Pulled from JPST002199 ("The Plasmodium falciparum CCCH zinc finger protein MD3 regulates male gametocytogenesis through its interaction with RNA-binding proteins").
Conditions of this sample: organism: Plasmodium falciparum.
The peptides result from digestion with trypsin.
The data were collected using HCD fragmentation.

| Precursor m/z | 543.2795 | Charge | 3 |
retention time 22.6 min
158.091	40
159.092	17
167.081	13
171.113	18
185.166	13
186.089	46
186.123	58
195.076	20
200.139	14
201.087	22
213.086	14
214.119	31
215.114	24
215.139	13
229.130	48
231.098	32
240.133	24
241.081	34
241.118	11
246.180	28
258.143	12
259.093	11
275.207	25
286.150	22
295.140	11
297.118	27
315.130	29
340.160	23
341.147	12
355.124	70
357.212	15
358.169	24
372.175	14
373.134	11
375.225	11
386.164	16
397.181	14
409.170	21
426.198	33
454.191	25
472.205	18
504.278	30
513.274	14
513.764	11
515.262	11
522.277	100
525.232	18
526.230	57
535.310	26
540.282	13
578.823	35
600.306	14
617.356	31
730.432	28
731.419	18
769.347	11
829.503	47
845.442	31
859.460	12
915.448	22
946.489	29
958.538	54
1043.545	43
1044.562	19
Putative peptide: EENVLPTNNLNDKK 99%
Error: -2.8 ppm
Bonds covered: 10 of 13
Neutral mass: 1626.817 Da
Peaks accounted for:
231.098,a2
241.081,b2-H2O
259.093,b2
275.207,y2
355.124,b3-H2O
358.169,int NDK
373.134,b3
454.191,b4-H2O
472.205,b4
504.278,y4
513.274,y9-H2O++
513.764,y9-NH3++
522.277,y9++
578.823,y10++
617.356,y5
731.419,y6
845.442,y7
946.489,y8
1043.545,y9